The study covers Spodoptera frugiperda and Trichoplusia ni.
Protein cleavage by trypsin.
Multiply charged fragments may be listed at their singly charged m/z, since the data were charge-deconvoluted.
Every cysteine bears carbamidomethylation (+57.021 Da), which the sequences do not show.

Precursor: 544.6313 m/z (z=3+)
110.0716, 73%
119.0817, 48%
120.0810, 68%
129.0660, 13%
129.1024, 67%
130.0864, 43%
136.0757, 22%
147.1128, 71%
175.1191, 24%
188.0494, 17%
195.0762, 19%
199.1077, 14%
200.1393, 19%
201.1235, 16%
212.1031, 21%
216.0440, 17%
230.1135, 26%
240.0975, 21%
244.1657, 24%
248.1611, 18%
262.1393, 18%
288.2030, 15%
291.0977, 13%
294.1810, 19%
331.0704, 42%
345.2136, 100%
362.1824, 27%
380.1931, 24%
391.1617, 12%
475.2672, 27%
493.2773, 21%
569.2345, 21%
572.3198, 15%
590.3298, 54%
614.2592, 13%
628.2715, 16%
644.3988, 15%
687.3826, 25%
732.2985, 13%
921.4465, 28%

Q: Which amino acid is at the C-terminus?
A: Residue: lysine (K).

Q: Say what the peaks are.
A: 110.07 [imm H] | 120.08 [imm F] | 129.10 [y1-H2O] | 130.09 [y1-NH3] | 147.11 [y1] | 199.11 [int. PT] | 212.10 [int. PN] | 248.16 [y2] | 294.18 [y5-H2O^2] | 345.21 [y3] | 362.18 [b3-H2O] | 380.19 [b3] | 391.16 [int. NEF] | 475.27 [b4-H2O] | 493.28 [b4] | 572.32 [b5-H2O] | 590.33 [b5] | 687.38 [b6]

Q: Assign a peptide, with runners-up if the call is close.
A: ELHLPPPNEFIPTK
Probability correct: 99%